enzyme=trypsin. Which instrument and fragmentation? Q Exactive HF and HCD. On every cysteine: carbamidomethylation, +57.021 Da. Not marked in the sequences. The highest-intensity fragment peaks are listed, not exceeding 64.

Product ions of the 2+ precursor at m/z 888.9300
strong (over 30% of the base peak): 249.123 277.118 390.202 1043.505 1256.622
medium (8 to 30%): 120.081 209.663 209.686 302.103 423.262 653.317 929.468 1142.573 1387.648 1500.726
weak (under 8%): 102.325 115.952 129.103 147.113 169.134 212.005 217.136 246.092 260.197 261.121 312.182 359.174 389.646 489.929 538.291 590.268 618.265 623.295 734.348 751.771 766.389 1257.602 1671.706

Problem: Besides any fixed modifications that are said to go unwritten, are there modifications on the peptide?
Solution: No, none.

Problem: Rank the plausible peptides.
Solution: FELMNVNYIDDYLK [99%]

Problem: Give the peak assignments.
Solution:
imm. F: 120.08
y1-H2O: 129.10
y1: 147.11
MN internal: 246.09
a2: 249.12
y2: 260.20
b2: 277.12
LMN internal: 359.17
b3: 390.20
y3: 423.26
y4: 538.29
b5-NH3: 618.27
y5: 653.32
b6: 734.35
y6: 766.39
y7: 929.47
y8: 1043.51
y9: 1142.57
y10: 1256.62
y11: 1387.65
y12: 1500.73

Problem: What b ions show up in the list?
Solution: b2, b3 and b6.

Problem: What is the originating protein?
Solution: HAD family hydrolase (BSQ49_03215, A0A3Q8C8Y8, Liquorilactobacillus hordei), residues 146 to 159.

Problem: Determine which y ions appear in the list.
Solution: y1, y2, y3, y4, y5, y6, y7, y8, y9, y10, y11 and y12.

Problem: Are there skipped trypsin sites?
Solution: None were missed.